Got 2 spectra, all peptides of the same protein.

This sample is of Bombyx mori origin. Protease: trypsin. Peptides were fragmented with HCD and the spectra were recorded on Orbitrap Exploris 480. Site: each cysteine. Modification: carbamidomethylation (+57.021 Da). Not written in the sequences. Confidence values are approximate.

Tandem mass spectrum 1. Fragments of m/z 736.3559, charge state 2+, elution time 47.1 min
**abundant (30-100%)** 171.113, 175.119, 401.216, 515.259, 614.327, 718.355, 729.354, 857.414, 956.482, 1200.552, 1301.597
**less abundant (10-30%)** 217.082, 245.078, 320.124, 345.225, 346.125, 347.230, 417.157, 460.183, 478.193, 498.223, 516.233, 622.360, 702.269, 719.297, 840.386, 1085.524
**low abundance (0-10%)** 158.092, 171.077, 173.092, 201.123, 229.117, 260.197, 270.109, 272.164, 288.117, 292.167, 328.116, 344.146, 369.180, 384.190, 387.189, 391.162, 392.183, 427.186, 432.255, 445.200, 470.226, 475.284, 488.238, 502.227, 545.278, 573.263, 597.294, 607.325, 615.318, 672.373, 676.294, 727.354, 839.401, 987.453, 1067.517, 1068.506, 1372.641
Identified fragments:
| m/z | ion |
|---|---|
| 175.12 | y1 |
| 401.22 | y3 |
| 515.26 | y4 |
| 614.33 | y5 |
| 729.35 | y6 |
| 857.41 | y7 |
| 956.48 | y8 |
| 1085.52 | y9 |
| 1200.55 | y10 |
| 1301.60 | y11 |
| 1372.64 | y12 |
| 171.11 | b2 |
| 272.16 | b3 |
| 387.19 | b4 |
| 516.23 | b5 |
| 158.09 | y1-NH3 |
| 384.19 | y3-NH3 |
| 839.40 | y7-H2O |
| 470.23 | y8-NH3^2 |
| 1067.52 | y9-H2O |
| 1068.51 | y9-NH3 |
| 369.18 | b4-H2O |
| 498.22 | b5-H2O |
| 597.29 | b6-H2O |
| 488.24 | a5 |
| 727.35 | p-H2O^2 |
| 173.09 | int. AT |
| 201.12 | int. EV-CO |
| 217.08 | int. TD |
| 229.12 | int. EV |
| 245.08 | int. DE |
| 270.11 | int. ATD-H2O |
| 288.12 | int. ATD |
| 328.12 | int. TDE-H2O |
| 344.15 | int. DEV |
| 346.13 | int. TDE |
Hits:
- VATDEVQDVNPER 0.99

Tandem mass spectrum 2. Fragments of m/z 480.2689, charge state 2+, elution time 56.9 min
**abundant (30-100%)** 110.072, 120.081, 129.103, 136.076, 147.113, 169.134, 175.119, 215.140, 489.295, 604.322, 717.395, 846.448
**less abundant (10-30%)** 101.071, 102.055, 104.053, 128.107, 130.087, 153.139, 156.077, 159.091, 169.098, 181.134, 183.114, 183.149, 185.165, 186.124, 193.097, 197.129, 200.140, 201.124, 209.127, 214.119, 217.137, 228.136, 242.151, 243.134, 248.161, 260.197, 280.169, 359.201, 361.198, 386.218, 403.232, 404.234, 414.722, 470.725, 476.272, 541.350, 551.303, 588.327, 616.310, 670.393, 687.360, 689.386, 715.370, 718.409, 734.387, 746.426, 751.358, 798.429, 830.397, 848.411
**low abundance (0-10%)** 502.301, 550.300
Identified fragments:
| m/z | ion |
|---|---|
| 175.12 | y1 |
| 361.20 | y2 |
| 489.30 | y3 |
| 604.32 | y4 |
| 717.40 | y5 |
| 359.20 | y5^2 |
| 846.45 | y6 |
| 243.13 | b2 |
| 414.72 | y6-H2O^2 |
| 215.14 | a2 |
| 102.06 | imm E |
| 159.09 | imm W |
Hits:
- LELDKWR 0.99

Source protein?
Structural maintenance of chromosomes protein (A0A8R1WEN0).

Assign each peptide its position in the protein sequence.
LELDKWR (899-905), VATDEVQDVNPER (1061-1073).

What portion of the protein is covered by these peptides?
2% (20 of 1203 residues).